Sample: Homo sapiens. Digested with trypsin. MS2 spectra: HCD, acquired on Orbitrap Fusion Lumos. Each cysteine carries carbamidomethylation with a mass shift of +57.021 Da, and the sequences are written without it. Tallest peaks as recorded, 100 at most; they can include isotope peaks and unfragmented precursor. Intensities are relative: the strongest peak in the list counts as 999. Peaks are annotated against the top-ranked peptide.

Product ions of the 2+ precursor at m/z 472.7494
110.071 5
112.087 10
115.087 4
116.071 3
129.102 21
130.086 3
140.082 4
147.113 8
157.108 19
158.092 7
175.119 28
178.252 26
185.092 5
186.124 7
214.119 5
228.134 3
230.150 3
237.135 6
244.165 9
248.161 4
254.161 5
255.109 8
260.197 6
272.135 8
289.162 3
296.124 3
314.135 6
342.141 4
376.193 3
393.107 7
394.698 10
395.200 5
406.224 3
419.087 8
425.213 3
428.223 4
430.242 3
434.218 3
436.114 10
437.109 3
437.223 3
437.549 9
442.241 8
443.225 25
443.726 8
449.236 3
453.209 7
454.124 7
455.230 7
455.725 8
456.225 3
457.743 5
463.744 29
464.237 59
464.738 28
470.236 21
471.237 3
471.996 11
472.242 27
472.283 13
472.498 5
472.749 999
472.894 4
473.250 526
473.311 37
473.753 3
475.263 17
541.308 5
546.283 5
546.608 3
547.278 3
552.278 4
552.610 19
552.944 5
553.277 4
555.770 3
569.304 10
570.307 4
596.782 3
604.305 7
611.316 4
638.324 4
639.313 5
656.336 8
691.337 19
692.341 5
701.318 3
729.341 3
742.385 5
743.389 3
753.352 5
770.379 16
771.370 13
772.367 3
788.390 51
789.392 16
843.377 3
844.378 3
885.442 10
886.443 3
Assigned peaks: 175.119 is y1+ +R, 430.242 is y4+ +GTP, 604.305 is y6+ +SS, 691.337 is y7+ +S, 788.390 is y8+ +P, 394.698 is y8++, 254.161 is b2+ +RP, 428.223 is b4+ +SS, 770.379 is b8+, 157.108 is y1-H2O+, 158.092 is y1-NH3+, 771.370 is y8-NH3+, 237.135 is b2-NH3+, 753.352 is b8-NH3+, 742.385 is a8+, 463.744 is parent-H2O++, 464.237 is parent-NH3++, 472.749 is parent++, 112.087 is immonium R-NH3, 395.200 is y8++ M+1, 464.738 is parent-NH3++ M+1, 473.250 is parent++ M+1, 473.753 is parent++ M+2, 692.341 is y7+ M+1, 743.389 is a8+ M+1, 772.367 is y8-NH3+ M+1, 789.392 is y8+ M+1
Shortlist:
* RPSSSGTPR, very high
Modified residues: none | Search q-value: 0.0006 | Neutral mass: 943.484 Da